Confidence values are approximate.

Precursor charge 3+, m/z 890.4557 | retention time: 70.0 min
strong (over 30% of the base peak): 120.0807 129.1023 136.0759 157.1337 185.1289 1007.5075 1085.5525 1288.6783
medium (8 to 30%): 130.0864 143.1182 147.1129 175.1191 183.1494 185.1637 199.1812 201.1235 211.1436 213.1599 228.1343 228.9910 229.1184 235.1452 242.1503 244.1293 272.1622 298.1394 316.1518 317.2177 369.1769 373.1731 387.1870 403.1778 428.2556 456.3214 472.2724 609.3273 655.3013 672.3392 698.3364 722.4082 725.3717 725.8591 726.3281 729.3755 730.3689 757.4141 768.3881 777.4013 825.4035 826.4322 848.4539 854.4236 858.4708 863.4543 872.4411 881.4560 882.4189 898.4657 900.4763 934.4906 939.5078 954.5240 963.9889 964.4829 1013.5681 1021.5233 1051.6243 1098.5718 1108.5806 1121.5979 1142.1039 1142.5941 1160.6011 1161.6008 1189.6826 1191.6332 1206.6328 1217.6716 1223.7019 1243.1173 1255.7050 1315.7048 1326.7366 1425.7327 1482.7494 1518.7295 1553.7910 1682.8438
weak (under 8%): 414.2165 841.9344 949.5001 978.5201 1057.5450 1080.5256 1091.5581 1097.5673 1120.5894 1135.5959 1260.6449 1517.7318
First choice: ALSDLGVSMIEAGHPAVSPDIYEGIK
Certainty: near certain, 99%
Close rivals: nothing close
PTMs: none
Chemical formula: C118H189N29O39S
Theoretical neutral mass: 2668.3418 Da
Share of listed intensity explained: 54%
Observed mass: 2668.345 Da
Order not shown by the fragments: A1-L2, G6-V7, P19-D20, Y22-E23, G24-I25
What each peak is: y(1)-H2O+ 129.1023 | y(1)-NH3+ 130.0864 | imm Y 136.0759 | y(1)+ 147.1129 | a(2)+ 157.1337 | b(2)+ 185.1289 | int(LS) 201.1235 | int(DL) 229.1184 | int(GVS) 244.1293 | b(3)+ 272.1622 | int(LSD-H2O) 298.1394 | int(LSD) 316.1518 | y(3)+ 317.2177 | b(4)-H2O+ 369.1769 | int(SDLG) 373.1731 | b(4)+ 387.1870 | y(4)-H2O+ 428.2556 | y(5)+ 609.3273 | y(6)+ 722.4082 | b(8)-H2O+ 725.3717 | y(15)-H2O++ 768.3881 | y(15)++ 777.4013 | y(16)++ 841.9344 | y(17)++ 898.4657 | y(8)+ 934.4906 | y(18)++ 963.9889 | y(18)++ isotope 964.4829 | y(19)++ 1007.5075 | y(9)+ 1021.5233 | y(21)++ 1085.5525 | y(10)+ 1120.5894 | y(10)+ isotope 1121.5979 | y(22)++ 1142.1039 | y(11)+ 1191.6332 | y(24)++ 1243.1173 | y(12)+ 1288.6783 | y(13)+ 1425.7327 | y(14)+ 1482.7494 | y(15)+ 1553.7910 | y(16)+ 1682.8438

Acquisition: Experimental condition: organism: Metallosphaera javensis and Candidatus Micrarchaeota ARM-1; material: whole cells; treatment: co-culture with symbiont ARM-1. The digest was prepared with trypsin. Instrument = Orbitrap Exploris 480; fragmentation = HCD.